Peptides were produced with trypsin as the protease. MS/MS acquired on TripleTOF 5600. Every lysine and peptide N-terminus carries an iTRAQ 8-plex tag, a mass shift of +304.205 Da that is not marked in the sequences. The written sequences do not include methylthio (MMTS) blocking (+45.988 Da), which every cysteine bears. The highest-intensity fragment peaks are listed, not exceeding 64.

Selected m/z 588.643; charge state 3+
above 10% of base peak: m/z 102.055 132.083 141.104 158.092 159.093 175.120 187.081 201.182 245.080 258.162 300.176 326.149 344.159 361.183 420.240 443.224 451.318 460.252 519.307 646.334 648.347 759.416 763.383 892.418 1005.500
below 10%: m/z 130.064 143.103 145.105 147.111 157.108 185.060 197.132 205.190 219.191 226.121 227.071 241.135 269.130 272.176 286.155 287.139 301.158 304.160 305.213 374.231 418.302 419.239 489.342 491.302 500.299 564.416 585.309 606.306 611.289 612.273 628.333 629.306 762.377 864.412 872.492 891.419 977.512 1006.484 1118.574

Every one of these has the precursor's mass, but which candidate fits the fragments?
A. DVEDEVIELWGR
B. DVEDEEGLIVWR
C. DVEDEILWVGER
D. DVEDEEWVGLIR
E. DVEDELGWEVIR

C fits best. Ion types: b and y; matched: 7 for A, 7 for B, 14 for C, 7 for D and 9 for E.

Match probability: 0.99
Ions assigned: 102.055 -> immonium E; 157.108 -> y1-H2O; 158.092 -> y1-NH3; 159.093 -> immonium W; 175.120 -> y1; 286.155 -> y2-H2O; 287.139 -> y2-NH3; 304.160 -> y2; 305.213 -> tag ion; 344.159 -> y3-NH3; 361.183 -> y3; 420.240 -> b1; 443.224 -> y4-NH3; 460.252 -> y4; 519.307 -> b2; 629.306 -> y5-NH3; 646.334 -> y5; 648.347 -> b3; 759.416 -> y6; 763.383 -> b4; 872.492 -> y7; 892.418 -> b5; 977.512 -> a6; 1005.500 -> b6; 1118.574 -> b7